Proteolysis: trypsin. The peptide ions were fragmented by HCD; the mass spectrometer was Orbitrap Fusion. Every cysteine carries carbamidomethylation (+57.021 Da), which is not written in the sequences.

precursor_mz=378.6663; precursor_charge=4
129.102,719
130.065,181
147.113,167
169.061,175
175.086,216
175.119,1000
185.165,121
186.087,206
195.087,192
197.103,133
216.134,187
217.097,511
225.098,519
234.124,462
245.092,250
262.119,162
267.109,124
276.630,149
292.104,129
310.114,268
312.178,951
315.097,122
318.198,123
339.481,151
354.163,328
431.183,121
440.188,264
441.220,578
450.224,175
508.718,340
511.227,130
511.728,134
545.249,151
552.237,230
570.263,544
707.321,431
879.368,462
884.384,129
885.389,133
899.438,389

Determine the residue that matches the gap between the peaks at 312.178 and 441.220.
The gap equals 129.042 and corresponds to glutamate (E), which has a residue mass of 129.043.

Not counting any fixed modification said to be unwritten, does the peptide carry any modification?
No, nothing to report.

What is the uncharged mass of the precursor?
1510.636 Da, obtained as 4 × (m/z − 1.00728).

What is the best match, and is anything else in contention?
1. FNFSHGDHEEHR - firm

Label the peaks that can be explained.
175.119 [y1], 195.087 [HG internal], 197.103 [SH-CO internal], 225.098 [SH internal], 234.124 [a2], 245.092 [b2-NH3], 262.119 [b2], 267.109 [HE internal], 276.630 [y4-H2O++], 310.114 [HGD internal], 312.178 [y2], 339.481 [y8+++], 354.163 [y5++], 431.183 [y7-H2O++], 440.188 [y7++], 441.220 [y3], 508.718 [y8++], 552.237 [y9++], 570.263 [y4], 707.321 [y5], 879.368 [y7]

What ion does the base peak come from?
At m/z 175.119 the ion is y1, which denotes the last residue (R), charge 1+.

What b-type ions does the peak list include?
b2.